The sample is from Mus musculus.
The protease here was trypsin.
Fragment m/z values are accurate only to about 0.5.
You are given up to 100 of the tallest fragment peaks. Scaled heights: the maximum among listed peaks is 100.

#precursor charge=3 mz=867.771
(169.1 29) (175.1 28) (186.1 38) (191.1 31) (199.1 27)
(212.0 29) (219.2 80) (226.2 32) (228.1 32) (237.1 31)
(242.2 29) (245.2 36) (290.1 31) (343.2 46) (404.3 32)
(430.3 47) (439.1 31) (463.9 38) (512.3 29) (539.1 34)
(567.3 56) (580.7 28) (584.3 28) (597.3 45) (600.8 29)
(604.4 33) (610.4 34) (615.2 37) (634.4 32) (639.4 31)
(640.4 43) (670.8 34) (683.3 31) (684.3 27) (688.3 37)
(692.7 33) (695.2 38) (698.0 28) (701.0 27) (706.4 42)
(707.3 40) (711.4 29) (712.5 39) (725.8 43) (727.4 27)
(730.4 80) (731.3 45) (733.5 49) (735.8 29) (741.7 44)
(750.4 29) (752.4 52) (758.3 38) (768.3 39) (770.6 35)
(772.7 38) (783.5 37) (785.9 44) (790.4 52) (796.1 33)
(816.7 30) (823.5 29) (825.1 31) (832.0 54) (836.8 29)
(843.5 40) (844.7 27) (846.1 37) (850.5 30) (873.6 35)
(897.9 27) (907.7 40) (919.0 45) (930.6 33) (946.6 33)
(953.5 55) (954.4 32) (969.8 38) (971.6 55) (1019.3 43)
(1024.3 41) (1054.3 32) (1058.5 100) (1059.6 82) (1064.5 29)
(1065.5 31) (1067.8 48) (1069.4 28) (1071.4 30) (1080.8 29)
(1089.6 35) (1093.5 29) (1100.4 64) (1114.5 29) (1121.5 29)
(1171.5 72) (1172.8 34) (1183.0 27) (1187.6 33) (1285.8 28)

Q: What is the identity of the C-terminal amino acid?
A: That is arginine (R).

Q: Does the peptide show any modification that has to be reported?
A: Yes, it bears oxidation on M11.

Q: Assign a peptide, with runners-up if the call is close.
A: FAANPNQNKNM(ox)ALLSQLYHSPAR, very high

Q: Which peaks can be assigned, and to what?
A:
mz,ion
175.1,y1
191.1,a2
219.2,b2
290.1,b3
343.2,y3
430.3,y4
567.3,y5
615.2,b6
701.0,y18+++
730.4,y6
731.3,y6 M+1
772.7,b14++
843.5,y7
844.7,y7 M+1
971.6,y8
1058.5,y9
1059.6,y9 M+1
1121.5,b20-NH3++ or b20-H2O++
1171.5,y10

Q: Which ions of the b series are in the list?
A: b2, b3, b6 and b14.

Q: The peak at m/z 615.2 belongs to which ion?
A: m/z 615.2 is labelled b6, which refers to the first 6 residues (FAANPN), charge 1+.